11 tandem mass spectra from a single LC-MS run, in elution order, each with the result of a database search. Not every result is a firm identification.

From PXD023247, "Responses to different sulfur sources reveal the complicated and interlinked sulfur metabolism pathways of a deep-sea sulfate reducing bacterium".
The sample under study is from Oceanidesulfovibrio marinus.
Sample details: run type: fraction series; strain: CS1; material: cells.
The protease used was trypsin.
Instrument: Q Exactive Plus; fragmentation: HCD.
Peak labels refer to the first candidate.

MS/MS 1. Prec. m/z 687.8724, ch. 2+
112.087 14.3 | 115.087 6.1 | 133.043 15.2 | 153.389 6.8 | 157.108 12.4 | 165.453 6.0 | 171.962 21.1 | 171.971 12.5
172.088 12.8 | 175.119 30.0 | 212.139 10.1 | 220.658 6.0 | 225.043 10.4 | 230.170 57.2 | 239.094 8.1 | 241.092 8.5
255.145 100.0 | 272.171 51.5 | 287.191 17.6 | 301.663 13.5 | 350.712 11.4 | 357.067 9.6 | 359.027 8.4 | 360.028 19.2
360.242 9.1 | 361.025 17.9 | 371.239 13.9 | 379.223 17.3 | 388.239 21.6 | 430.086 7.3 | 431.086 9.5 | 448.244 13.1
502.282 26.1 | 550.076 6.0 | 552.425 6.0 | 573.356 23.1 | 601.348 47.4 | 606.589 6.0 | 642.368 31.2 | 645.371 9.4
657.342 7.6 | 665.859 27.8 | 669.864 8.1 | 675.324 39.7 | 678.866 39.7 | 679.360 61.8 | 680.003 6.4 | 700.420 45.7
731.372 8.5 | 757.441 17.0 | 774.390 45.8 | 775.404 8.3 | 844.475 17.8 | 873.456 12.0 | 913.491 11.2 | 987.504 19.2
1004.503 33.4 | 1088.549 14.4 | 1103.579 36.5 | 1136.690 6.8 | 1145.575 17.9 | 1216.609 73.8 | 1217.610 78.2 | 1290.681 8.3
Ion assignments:
- y1 +R, 175.119
- y2 +P, 272.171
- y3 +V, 371.239
- y6 +GSC[+57.0215], 675.324
- y7 +V, 774.390
- y8 +V, 873.456
- y9 +N, 987.504
- y10 +T, 1088.549
- b1 +[+229.1629]-G, 287.191
- b2 +T, 388.239
- b3 +N, 502.282
- b4 +V, 601.348
- b5 +V, 700.420
- b6 +G, 757.441
- b7 +S, 844.475
- b8 +C[+57.0215], 1004.503
- b9 +V, 1103.579
- y1-18, 157.108
- y2-17, 255.145
- a2, 360.242
- a4, 573.356
- precursor-18(2+), 678.866
- precursor-17(2+), 679.360
- immonium R-17, 112.087
- immonium C(cam), 133.043
- whole tag, 230.170
First choice: [+229.1629]-GTNVVGSC[+57.0215]VPR (99%)

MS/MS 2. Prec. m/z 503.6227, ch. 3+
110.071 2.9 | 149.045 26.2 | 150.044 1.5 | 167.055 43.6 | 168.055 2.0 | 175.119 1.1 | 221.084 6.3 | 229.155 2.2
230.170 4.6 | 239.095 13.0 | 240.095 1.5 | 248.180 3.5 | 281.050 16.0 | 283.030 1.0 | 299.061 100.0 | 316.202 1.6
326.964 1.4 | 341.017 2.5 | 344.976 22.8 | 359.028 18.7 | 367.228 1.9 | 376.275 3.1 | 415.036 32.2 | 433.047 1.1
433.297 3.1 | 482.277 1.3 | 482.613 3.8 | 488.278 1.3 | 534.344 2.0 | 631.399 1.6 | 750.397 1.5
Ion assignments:
- y1 +K[+229.1629], 376.275
- y2 +G, 433.297
- y3 +T, 534.344
- y4 +P, 631.399
- y4(2+), 316.202
- b5, 750.397
- whole tag, 230.170
First choice: [+229.1629]-ASFTNAGPTGK[+229.1629] (85%)

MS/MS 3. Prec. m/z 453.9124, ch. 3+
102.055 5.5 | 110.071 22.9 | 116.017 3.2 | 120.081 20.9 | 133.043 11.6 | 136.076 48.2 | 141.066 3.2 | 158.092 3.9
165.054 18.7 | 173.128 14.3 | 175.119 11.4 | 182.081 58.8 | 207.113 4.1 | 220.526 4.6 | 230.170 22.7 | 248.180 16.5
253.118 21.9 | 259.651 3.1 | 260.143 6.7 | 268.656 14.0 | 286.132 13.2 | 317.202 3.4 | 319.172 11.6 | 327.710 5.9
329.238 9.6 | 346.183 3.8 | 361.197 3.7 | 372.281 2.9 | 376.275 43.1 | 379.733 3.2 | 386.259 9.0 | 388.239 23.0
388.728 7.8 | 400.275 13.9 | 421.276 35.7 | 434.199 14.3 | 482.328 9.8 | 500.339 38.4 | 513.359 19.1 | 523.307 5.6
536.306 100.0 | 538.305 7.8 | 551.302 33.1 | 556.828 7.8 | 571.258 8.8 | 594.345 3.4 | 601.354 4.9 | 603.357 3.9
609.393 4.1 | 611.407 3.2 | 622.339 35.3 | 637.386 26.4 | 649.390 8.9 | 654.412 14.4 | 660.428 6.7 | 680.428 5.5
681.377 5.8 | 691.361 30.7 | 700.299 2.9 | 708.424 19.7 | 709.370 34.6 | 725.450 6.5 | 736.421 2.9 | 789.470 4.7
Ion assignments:
- y1 +R, 175.119
- y3 +SG, 319.172
- y4 +D, 434.199
- y5 +H, 571.258
- y5(2+), 286.132
- y6 +E, 700.299
- b2 +[+229.1629]-GI, 400.275
- b3 +I, 513.359
- b4 +F, 660.428
- b5 +E, 789.470
- y1-17, 158.092
- a2, 372.281
- immonium E, 102.055
- immonium H, 110.071
- immonium F, 120.081
- whole tag, 230.170
First choice: [+229.1629]-GIIFEHDSGR (90%)

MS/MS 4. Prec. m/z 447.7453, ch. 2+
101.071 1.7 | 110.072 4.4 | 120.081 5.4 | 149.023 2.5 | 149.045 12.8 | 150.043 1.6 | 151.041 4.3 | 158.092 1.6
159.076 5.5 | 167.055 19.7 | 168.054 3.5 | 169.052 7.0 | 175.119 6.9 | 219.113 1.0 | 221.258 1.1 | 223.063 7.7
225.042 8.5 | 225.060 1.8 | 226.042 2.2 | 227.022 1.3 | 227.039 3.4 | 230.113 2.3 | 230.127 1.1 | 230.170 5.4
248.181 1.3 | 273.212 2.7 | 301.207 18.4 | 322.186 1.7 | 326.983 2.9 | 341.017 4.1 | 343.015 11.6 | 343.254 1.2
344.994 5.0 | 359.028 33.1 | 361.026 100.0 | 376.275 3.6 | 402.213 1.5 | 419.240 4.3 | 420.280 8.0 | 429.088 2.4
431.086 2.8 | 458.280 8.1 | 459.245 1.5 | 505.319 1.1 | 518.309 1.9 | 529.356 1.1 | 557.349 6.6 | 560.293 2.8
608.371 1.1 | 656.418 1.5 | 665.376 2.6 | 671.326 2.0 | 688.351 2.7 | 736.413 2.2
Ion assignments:
- y1 +R, 175.119
- y2 +F, 322.186
- y3 +P, 419.240
- y4 +V, 518.309
- y5 +F, 665.376
- y6 +A, 736.413
- b2 +TG, 159.076
- b3 +A, 230.113
- y1-17, 158.092
- y3-17, 402.213
- immonium F, 120.081
First choice: TGAFVPFR (90%)

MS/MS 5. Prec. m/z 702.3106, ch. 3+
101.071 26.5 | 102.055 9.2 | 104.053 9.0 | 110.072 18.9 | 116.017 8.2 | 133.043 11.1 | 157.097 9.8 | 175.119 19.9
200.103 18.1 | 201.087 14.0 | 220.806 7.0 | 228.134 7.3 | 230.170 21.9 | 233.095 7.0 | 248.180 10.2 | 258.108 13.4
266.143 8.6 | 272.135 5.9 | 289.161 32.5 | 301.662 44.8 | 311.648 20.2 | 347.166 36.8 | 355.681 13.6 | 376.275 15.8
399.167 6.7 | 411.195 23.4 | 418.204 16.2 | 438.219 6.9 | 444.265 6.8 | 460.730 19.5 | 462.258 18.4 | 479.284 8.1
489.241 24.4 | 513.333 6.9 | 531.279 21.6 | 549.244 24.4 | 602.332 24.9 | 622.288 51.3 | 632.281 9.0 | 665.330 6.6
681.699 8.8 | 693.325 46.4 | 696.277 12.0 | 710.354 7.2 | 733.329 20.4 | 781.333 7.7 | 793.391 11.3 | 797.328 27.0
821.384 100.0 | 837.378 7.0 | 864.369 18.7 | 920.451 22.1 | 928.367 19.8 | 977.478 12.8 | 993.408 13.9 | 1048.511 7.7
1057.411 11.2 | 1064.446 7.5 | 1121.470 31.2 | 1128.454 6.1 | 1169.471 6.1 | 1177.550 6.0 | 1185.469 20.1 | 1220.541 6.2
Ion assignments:
- y1 +R, 175.119
- y2 +N, 289.161
- y3 +E, 418.204
- y4 +M, 549.244
- y5 +M[+15.9949], 696.277
- y6 +T, 797.328
- y6(2+), 399.167
- y7 +M, 928.367
- y8 +E, 1057.411
- y9 +A, 1128.454
- y10 +G, 1185.469
- b2 +[+229.1629]-TM, 462.258
- b3 +C[+57.0215], 622.288
- b4 +A, 693.325
- b5 +Q, 821.384
- b6 +V, 920.451
- b7 +G, 977.478
- b8 +A, 1048.511
- b9 +E, 1177.550
- y2-17, 272.135
- y5-64, 632.281
- y6-64, 733.329
- y7-64, 864.369
- y8-64, 993.408
- y9-64, 1064.446
- y10-64, 1121.470
- y11-64, 1220.541
- a4, 665.330
- a5, 793.391
- internal VG, 157.097
- internal AQ, 200.103
- internal AE, 201.087
- internal QV, 228.134
- internal MT, 233.095
- internal GAE, 258.108
- immonium Q, 101.071
- immonium E, 102.055
- immonium M, 104.053
- immonium C(cam), 133.043
- whole tag, 230.170
First choice: [+229.1629]-TMC[+57.0215]AQVGAEMTM[+15.9949]MENR (95%)

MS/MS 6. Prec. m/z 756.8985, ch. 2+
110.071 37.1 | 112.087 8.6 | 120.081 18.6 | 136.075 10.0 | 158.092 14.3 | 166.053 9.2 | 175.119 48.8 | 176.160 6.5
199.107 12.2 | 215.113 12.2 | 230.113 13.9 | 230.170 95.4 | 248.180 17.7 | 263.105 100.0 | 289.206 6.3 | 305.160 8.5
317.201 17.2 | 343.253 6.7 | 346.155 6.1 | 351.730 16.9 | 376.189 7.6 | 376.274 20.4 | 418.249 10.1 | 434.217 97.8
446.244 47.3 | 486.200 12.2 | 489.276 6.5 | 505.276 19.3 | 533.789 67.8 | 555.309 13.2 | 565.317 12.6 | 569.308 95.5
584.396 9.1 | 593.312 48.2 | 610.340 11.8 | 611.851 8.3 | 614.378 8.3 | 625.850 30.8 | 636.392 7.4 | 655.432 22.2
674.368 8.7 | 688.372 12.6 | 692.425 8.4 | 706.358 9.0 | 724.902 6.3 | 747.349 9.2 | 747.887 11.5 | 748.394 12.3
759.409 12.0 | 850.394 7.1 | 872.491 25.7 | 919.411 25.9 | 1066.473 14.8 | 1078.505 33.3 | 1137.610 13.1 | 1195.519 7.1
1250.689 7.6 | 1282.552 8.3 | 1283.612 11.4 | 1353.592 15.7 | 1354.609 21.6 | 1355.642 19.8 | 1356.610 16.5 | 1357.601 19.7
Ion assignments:
- y1 +M[+15.9949], 166.053
- y2 +P, 263.105
- y3 +L, 376.189
- b4, 688.372
- b5 +A, 759.409
- b6 +L, 872.491
- b7(2+) +H, 505.276
- b8(2+) +G, 533.789
- b9 +A, 1137.610
- b9(2+), 569.308
- b10 +L, 1250.689
- b10(2+), 625.850
- b11(2+) +P, 674.368
- y2-64, 199.107
- precursor-64(2+), 724.902
- precursor-18(2+), 747.887
- immonium H, 110.071
- whole tag, 230.170
- precursor-18(2+) iso1, 748.394
First choice: [+229.1629]-ETLDALHGALPM[+15.9949] (99%)

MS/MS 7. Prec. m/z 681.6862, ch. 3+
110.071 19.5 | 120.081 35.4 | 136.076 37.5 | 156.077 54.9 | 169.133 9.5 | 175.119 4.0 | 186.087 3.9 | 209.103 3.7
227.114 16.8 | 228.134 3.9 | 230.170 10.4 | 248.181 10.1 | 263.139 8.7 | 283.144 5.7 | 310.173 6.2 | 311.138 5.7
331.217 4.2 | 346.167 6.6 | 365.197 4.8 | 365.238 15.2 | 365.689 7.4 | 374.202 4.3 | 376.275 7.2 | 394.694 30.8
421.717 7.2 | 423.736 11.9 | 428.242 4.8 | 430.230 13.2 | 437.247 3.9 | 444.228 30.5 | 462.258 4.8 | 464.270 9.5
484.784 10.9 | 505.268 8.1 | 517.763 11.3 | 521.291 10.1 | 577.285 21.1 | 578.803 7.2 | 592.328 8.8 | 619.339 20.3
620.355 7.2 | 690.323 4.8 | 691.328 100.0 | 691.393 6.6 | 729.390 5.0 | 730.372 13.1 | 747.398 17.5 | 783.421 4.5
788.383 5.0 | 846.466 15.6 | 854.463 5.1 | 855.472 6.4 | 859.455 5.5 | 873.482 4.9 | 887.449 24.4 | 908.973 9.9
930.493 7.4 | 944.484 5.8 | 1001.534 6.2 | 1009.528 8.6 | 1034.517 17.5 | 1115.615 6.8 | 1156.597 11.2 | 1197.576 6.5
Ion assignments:
- y1 +R, 175.119
- b1 +[+229.1629]-T, 331.217
- b2 +M, 462.258
- b3 +D, 577.285
- b4 +N, 691.328
- b5 +P, 788.383
- b6 +V, 887.449
- b7 +F, 1034.517
- b8 +Y, 1197.576
- a6, 859.455
- immonium H, 110.071
- immonium F, 120.081
- immonium Y, 136.076
- whole tag, 230.170
First choice: [+229.1629]-TMDNPVFYVQYAHAR as its M+2 isotope (90%)

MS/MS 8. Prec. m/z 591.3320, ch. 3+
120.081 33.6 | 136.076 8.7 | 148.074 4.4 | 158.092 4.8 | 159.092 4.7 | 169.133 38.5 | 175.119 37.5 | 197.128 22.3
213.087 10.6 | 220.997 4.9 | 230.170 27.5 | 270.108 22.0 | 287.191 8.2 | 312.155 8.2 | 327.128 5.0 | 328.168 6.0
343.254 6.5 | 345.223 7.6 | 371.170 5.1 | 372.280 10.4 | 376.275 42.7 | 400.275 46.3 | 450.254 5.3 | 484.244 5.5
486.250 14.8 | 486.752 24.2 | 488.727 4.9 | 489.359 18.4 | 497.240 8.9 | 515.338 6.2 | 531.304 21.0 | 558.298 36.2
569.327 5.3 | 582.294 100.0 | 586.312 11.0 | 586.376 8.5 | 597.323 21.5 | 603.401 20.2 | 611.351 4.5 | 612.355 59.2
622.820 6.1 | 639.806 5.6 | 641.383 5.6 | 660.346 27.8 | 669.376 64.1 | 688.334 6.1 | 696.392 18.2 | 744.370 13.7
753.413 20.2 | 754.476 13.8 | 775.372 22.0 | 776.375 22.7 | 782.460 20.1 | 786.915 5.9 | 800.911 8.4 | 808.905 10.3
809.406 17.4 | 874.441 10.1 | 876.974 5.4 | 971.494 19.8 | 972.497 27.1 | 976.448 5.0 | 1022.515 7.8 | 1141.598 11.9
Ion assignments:
- y1 +K[+229.1629], 376.275
- y2 +L, 489.359
- y3 +N, 603.401
- b2 +[+229.1629]-YG, 450.254
- b3 +F, 597.323
- b4 +V, 696.392
- b5 +G, 753.413
- b8 +PN[+0.9840]G, 1022.515
- y3-17, 586.376
- a3, 569.327
- immonium F, 120.081
- immonium Y, 136.076
- whole tag, 230.170
First choice: [+229.1629]-YGFVGPN[+0.9840]GFNLK[+229.1629] (90%)

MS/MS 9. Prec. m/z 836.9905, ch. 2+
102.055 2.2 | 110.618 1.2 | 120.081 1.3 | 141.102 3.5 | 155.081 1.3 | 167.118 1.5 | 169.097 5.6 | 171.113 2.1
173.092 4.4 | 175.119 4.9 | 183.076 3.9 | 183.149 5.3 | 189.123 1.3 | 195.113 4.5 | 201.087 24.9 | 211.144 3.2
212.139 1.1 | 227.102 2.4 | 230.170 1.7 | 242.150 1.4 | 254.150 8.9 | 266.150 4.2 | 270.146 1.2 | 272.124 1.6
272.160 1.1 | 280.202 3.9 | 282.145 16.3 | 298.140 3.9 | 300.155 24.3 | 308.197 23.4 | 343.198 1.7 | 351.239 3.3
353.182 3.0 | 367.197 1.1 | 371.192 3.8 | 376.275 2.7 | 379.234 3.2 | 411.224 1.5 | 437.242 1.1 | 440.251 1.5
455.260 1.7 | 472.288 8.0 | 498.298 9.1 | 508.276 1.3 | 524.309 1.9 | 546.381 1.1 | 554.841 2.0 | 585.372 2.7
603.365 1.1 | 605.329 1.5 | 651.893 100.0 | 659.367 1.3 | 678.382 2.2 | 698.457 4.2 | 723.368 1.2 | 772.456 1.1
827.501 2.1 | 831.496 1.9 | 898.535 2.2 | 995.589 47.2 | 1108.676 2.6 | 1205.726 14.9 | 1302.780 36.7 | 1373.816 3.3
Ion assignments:
- y1 +R, 175.119
- y4 +PTV, 472.288
- y5 +L, 585.372
- y6 +L, 698.457
- y7 +E, 827.501
- y8 +A, 898.535
- y9 +P, 995.589
- y9(2+), 498.298
- y10 +I, 1108.676
- y10(2+), 554.841
- y11 +P, 1205.726
- y11(2+), 603.365
- y12 +P, 1302.780
- y12(2+), 651.893
- y13 +A, 1373.816
- b2 +EA, 201.087
- b3 +V, 300.155
- b4 +A, 371.192
- b7 +PPI, 678.382
- y4-17, 455.260
- b2-18, 183.076
- b3-18, 282.145
- b4-18, 353.182
- a1, 102.055
- a2, 173.092
- a3, 272.160
- a4, 343.198
- internal AP-28, 141.102
- internal PP-28, 167.118
- internal AP, 169.097
- internal AV, 171.113
- internal PI-28, 183.149
- internal PP, 195.113
- internal PI, 211.144
- internal AVA, 242.150
- internal APP, 266.150
- internal PAE, 298.140
- internal PPI, 308.197
- internal APPI, 379.234
- internal IPAE, 411.224
- internal PIPAE, 508.276
- internal PAELL, 524.309
- internal PPIPAE, 605.329
First choice: EAVAPPIPAELLPTVR (99%)

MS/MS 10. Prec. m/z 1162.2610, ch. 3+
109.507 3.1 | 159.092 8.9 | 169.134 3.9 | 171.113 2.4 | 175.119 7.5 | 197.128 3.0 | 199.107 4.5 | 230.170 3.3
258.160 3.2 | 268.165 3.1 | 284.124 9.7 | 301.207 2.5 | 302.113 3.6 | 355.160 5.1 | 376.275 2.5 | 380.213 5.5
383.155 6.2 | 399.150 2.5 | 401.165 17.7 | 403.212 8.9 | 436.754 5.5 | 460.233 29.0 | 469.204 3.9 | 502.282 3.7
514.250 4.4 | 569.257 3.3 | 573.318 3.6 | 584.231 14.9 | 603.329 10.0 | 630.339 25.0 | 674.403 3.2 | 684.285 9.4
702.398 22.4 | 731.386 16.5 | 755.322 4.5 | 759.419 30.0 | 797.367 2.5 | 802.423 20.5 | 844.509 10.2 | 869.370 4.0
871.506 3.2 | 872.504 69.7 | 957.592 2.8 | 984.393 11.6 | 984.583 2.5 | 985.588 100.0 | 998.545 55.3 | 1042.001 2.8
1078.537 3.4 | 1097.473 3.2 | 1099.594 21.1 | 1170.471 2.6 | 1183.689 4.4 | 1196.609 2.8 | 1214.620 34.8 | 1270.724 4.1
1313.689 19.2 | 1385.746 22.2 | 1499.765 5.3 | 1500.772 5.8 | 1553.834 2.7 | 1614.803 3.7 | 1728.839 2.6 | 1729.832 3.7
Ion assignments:
- y1 +R, 175.119
- y3 +PM, 403.212
- y4 +G, 460.233
- y5 +L, 573.318
- y6 +G, 630.339
- y7 +T, 731.386
- y8 +A, 802.423
- y10 +PV, 998.545
- y11 +T, 1099.594
- y12 +D, 1214.620
- y13 +V, 1313.689
- y14 +W, 1499.765
- y15 +D, 1614.803
- y16 +N, 1728.839
- b1 +[+229.1629]-A, 301.207
- b4 +GGS, 502.282
- b5 +T, 603.329
- b6 +V, 702.398
- b7 +G, 759.419
- b8 +I, 872.504
- b9 +L, 985.588
- b11 +PT, 1183.689
- b12 +S, 1270.724
- b13 +D, 1385.746
- y12-18, 1196.609
- a6, 674.403
- a8, 844.509
- a9, 957.592
- internal PV-28, 169.134
- internal GI, 171.113
- internal PV, 197.128
- internal PT, 199.107
- internal PVA, 268.165
- internal DW, 302.113
- internal PTSD, 401.165
- immonium W, 159.092
- whole tag, 230.170
- y14 iso1, 1500.772
- y16 iso1, 1729.832
First choice: [+229.1629]-AGGSTVGILPTSDP[+15.9949]ADANDWVDTPVATGLGPMR as its M+1 isotope (80%) / [+229.1629]-AGGSTVGILPTSDPADANDW[+15.9949]VDTPVATGLGPMR as its M+1 isotope (10%)
These differ only in where the modification sits.

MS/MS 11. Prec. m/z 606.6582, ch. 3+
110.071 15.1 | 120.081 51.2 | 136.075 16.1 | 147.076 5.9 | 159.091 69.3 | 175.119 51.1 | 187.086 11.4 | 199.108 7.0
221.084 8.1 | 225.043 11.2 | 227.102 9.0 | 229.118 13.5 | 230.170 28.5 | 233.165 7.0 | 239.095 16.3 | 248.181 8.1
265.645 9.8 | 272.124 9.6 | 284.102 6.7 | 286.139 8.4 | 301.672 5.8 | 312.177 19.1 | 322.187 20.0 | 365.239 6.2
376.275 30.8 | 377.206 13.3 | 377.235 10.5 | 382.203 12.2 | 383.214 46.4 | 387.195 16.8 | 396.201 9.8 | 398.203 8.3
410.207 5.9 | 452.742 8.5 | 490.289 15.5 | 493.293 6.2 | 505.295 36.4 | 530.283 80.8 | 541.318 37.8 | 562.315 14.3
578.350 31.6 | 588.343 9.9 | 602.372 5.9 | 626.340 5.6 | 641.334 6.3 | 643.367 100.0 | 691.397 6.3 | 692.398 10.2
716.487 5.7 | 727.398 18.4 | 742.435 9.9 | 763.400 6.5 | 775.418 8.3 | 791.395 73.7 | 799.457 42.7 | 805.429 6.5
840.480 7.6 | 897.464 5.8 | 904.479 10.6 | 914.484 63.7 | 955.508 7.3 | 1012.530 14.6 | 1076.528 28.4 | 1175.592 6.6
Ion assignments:
- y1 +R, 175.119
- y2 +H, 312.177
- y3 +A, 383.214
- y4 +F, 530.283
- y4(2+), 265.645
- y5 +L, 643.367
- y5(2+), 322.187
- y6 +V, 742.435
- y7 +G, 799.457
- y8 +D, 914.484
- b1 +[+229.1629]-M[+15.9949], 377.206
- b2 +L, 490.289
- b4 +DW, 791.395
- b5 +L, 904.479
- b7 +DG, 1076.528
- b8 +V, 1175.592
- y5-17, 626.340
- y8-17, 897.464
- b3-64, 541.318
- b4-64, 727.398
- b5-64, 840.480
- b6-64, 955.508
- b7-64, 1012.530
- a4, 763.400
- internal LD, 229.118
- internal DGV, 272.124
- internal LDG, 286.139
- immonium H, 110.071
- immonium F, 120.081
- immonium W, 159.091
- whole tag, 230.170
First choice: [+229.1629]-M[+15.9949]LDWLDGVLFAHR (99%)